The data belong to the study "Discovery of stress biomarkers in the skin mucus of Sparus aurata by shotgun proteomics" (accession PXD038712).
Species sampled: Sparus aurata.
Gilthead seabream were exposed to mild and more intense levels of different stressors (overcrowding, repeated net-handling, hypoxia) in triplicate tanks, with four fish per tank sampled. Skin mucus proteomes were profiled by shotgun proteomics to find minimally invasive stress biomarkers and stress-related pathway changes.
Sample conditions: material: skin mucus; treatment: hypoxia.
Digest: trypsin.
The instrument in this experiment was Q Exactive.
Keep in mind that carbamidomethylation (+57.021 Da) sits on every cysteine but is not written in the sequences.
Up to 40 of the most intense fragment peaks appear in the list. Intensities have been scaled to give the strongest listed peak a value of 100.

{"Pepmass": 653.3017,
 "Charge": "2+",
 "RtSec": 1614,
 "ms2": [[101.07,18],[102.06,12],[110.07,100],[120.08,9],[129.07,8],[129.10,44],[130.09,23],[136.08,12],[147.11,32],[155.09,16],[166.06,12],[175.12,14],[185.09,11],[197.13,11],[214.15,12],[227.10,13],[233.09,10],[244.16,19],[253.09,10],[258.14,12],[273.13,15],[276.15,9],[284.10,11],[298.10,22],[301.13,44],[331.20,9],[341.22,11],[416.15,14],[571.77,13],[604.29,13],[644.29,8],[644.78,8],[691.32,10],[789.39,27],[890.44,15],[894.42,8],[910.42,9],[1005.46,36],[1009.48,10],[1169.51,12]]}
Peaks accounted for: 175.12 y(1)+ +R; 789.39 y(7)+; 890.44 y(8)+ +T; 1005.46 y(9)+ +D; 571.77 y(10)++ +H; 301.13 b(2)+ +YH; 416.15 b(3)+ +D; 273.13 a(2)+; 644.29 prec-H2O++; 644.78 prec-NH3++; 227.10 internal-PE; 253.09 internal-HD; 258.14 internal-VAS; 102.06 Imm-E; 110.07 Imm-H; 136.08 Imm-Y
Interpretation: YHDTPEMVASR [fairly high]
PTMs: none
Formula: C55H84N16O19S
Bond coverage: 5 of 10
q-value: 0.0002
Taxon: Sparus aurata
Order not shown by the fragments: P5-S10